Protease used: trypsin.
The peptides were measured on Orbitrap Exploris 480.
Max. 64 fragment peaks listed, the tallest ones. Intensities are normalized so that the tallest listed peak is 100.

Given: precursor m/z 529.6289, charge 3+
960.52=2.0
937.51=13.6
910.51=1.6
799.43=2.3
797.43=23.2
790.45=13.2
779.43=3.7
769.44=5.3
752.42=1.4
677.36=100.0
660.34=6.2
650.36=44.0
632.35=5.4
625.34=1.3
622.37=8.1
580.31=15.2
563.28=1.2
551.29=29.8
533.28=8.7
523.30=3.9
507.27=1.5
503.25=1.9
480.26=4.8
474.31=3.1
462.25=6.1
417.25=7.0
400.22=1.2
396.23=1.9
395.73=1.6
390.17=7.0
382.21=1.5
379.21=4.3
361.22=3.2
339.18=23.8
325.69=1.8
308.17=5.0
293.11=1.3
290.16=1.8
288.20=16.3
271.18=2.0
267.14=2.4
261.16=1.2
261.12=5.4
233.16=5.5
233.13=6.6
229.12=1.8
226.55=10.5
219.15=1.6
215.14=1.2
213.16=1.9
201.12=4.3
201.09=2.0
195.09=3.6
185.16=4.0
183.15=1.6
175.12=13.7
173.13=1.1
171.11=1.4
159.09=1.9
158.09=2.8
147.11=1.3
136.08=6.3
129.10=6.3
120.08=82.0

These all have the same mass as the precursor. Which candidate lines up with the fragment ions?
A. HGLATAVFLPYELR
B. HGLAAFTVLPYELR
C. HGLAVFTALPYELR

It is A, HGLATAVFLPYELR. The matched b and y ions number 18 for A, 13 for B and 14 for C.

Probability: 99%
Explained peaks: [(120.08, "imm(F)"), (136.08, "imm(Y)"), (158.09, "y1-NH3"), (171.11, "int(GL)"), (175.12, "y1"), (195.09, "b2"), (233.13, "int(PY-CO)"), (233.16, "int(FL-CO)"), (261.12, "int(PY)"), (261.16, "int(FL)"), (267.14, "b6-H2O 2+"), (271.18, "y2-NH3"), (288.20, "y2"), (290.16, "b3-H2O"), (293.11, "int(YE)"), (308.17, "b3"), (325.69, "b7 2+"), (339.18, "y5 2+"), (379.21, "b4"), (390.17, "int(PYE)"), (395.73, "y6 2+"), (400.22, "y3-NH3"), (417.25, "y3"), (462.25, "b5-H2O"), (480.26, "b5"), (503.25, "int(LPYE)"), (523.30, "a6"), (533.28, "b6-H2O"), (551.29, "b6"), (563.28, "y4-NH3"), (580.31, "y4"), (622.37, "a7"), (632.35, "b7-H2O"), (650.36, "b7"), (660.34, "y5-NH3"), (677.36, "y5"), (769.44, "a8"), (779.43, "b8-H2O"), (790.45, "y6"), (797.43, "b8"), (910.51, "b9"), (937.51, "y7")]